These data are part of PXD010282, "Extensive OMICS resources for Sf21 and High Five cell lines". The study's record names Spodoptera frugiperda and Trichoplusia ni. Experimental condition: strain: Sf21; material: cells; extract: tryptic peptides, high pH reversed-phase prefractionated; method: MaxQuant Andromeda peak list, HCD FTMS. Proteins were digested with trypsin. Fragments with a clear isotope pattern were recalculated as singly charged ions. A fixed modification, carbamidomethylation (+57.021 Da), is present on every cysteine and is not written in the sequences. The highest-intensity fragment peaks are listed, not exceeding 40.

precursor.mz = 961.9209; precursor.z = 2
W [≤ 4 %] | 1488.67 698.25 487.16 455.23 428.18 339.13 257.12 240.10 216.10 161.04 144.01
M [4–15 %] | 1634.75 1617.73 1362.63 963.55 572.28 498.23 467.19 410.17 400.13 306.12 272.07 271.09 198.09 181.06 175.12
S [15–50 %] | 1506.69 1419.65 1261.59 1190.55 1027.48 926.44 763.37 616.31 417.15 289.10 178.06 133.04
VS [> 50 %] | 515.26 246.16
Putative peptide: CQQSGTAYTYFTPGDAR, confident
Calculated monoisotopic mass: 1921.8265 Da; Error: +0.4 ppm
Assigned peaks: 133.04 = a1; 175.12 = y1; 198.09 = internal QS-H2O; 216.10 = internal QS; 246.16 = y2; 257.12 = internal QQ; 271.09 = b2-H2O; 272.07 = b2-NH3; 289.10 = b2; 400.13 = b3-NH3; 417.15 = b3; 487.16 = b4-NH3; 498.23 = y5-NH3; 515.26 = y5; 616.31 = y6; 763.37 = y7; 926.44 = y8; 1027.48 = y9; 1190.55 = y10; 1261.59 = y11; 1362.63 = y12; 1419.65 = y13; 1488.67 = y14-H2O; 1506.69 = y14; 1617.73 = y15-NH3; 1634.75 = y15